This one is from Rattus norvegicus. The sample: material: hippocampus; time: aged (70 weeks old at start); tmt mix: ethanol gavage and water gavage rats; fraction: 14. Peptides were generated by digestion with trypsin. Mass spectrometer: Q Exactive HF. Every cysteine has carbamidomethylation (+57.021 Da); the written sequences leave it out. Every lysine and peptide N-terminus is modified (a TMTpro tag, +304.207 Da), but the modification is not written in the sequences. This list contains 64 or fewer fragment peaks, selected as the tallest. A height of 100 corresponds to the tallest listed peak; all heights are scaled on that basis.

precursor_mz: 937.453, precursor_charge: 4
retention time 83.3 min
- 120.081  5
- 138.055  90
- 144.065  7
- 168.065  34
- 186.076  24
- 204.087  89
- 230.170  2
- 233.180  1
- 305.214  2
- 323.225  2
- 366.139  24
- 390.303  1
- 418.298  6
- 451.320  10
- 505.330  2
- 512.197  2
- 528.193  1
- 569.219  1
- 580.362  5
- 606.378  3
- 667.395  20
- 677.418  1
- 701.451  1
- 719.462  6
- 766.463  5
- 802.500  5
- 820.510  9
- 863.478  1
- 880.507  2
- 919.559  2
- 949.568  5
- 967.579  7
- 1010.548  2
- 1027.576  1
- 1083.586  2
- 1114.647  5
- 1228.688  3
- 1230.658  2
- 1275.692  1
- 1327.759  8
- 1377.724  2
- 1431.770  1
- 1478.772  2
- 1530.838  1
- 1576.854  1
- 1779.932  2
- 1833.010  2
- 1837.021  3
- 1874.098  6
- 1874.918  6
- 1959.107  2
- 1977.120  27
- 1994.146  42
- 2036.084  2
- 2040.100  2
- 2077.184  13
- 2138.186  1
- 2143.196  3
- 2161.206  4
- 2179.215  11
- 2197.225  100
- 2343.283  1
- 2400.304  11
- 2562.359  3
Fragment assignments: 451.320 -> y1; 580.362 -> y2; 667.395 -> y3; 766.463 -> y4; 880.507 -> y5; 1027.576 -> y6; 1275.692 -> y8; 1576.854 -> y11; 418.298 -> b1; 505.330 -> b2; 606.378 -> b3; 719.462 -> b4; 820.510 -> b5; 967.579 -> b6; 1114.647 -> b7; 1228.688 -> b8; 1327.759 -> b9; 863.478 -> y5-NH3; 1010.548 -> y6-NH3; 701.451 -> b4-H2O; 802.500 -> b5-H2O; 949.568 -> b6-H2O; 390.303 -> a1; 138.055 -> oxonium HexNAc fragment; 144.065 -> oxonium HexNAc fragment; 168.065 -> oxonium HexNAc-2H2O; 186.076 -> oxonium HexNAc-H2O; 204.087 -> oxonium HexNAc; 366.139 -> oxonium HexHexNAc; 512.197 -> oxonium HexHexNAcFuc; 528.193 -> oxonium Hex2HexNAc; 1994.146 -> Y0; 2197.225 -> Y1; 2343.283 -> Y1+Fuc; 2400.304 -> Y2; 2562.359 -> Y3; 120.081 -> imm(F); 305.214 -> tag ion
Likeliest peptide: ISTLTFFNVSEK with an N-glycan of about 1753 Da, composition not settled (90%)
Neutral mass: 3745.783 Da